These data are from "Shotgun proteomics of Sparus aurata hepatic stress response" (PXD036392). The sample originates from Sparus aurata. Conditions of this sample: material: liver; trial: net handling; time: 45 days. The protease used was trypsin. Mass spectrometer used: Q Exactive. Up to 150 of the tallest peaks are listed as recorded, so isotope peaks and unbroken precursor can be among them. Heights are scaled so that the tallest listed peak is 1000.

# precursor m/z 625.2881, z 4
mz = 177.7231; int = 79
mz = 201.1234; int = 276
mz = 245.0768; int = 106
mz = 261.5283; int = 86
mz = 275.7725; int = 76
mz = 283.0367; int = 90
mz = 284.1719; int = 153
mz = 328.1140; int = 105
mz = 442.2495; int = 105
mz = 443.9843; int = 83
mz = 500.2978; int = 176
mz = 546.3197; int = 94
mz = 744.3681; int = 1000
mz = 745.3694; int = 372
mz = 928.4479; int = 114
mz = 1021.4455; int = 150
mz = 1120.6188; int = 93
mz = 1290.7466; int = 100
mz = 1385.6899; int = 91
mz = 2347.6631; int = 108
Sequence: RFPVEDIPDDEQEC[+57.0215]ANWLHK
Probability: 60%
Lower-ranked matches: none close
Ions assigned:
284.17,y(2) +HK
928.45,y(7)
500.30,b(4)
744.37,b(6) +ED
245.08,ED internal
328.11,PDD internal
745.37,b(6) iso1